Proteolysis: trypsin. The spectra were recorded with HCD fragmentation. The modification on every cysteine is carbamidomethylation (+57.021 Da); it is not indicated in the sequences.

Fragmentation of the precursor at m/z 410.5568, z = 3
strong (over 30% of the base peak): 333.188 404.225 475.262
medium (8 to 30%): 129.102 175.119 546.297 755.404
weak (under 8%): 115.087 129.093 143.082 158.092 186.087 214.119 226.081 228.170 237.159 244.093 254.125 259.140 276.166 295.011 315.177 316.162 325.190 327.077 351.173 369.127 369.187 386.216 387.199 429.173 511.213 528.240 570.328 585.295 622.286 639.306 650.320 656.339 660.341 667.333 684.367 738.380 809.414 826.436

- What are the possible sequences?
  #1 VKVNENAAAGTR, probable
#2 KVVNENAAAGTR, unlikely
Two adjacent residues could be the other way round.

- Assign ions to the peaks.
  175.119 -> y1 | 276.166 -> y2 | 333.188 -> y3 | 404.225 -> y4 | 475.262 -> y5 | 546.297 -> y6 | 660.341 -> y7 | 228.170 -> b2 | 570.328 -> b5 | 684.367 -> b6 | 755.404 -> b7 | 826.436 -> b8 | 158.092 -> y1-NH3 | 259.140 -> y2-NH3 | 315.177 -> y3-H2O | 316.162 -> y3-NH3 | 386.216 -> y4-H2O | 387.199 -> y4-NH3 | 667.333 -> b6-NH3 | 738.380 -> b7-NH3 | 809.414 -> b8-NH3 | 115.087 -> int AA-CO | 143.082 -> int AA | 186.087 -> int NA | 214.119 -> int VN | 226.081 -> int NE-H2O | 244.093 -> int NE | 429.173 -> int NENA

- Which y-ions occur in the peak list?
  y1, y2, y3, y4, y5, y6 and y7.

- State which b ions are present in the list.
  b2, b5, b6, b7 and b8.

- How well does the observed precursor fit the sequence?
  Compared with the calculated m/z (410.5581), the error amounts to -3.1 ppm.